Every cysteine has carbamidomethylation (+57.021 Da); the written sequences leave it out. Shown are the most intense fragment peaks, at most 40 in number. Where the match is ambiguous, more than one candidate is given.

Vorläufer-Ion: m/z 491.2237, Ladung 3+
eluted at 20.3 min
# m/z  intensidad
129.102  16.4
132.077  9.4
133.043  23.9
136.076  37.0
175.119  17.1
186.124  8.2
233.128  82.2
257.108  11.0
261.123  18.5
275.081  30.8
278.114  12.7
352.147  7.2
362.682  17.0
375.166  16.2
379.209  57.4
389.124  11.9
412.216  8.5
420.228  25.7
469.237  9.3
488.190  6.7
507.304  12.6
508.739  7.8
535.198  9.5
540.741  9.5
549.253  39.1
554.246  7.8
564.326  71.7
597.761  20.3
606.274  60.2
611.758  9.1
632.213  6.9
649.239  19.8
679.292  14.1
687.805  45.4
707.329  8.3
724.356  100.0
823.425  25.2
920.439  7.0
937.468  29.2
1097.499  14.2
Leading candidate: PYNCNVCGKGFR
Posterior probability: 99%
Also possible: n/a
Formula: C62H94N20O18S2; Theoretical neutral mass: 1470.6496 Da; Precursor mass error: -0.2 ppm; Explained intensity: 90%; Backbone bonds with an ion: 10 of 11
Labelled peaks:
133.043,imm. C(cam)
136.076,imm. Y
175.119,y1
186.124,internal GK
233.128,a2
261.123,b2
275.081,internal NC
278.114,internal YN
362.682,y6++
375.166,b3
379.209,y3
389.124,internal NCN
412.216,y7++
469.237,y8++
488.190,internal NCNV
507.304,y4
535.198,b4
540.741,y9-NH3++
549.253,y9++
564.326,y5
597.761,y10-NH3++
606.274,y10++
632.213,b5-NH3
649.239,b5
679.292,y11-NH3++
687.805,y11++
707.329,y6-NH3
724.356,y6
823.425,y7
920.439,y8-NH3
937.468,y8
1097.499,y9

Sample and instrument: Sample conditions: run type: standard. Dissociation method: HCD. Origin: chemical peptide synthesis.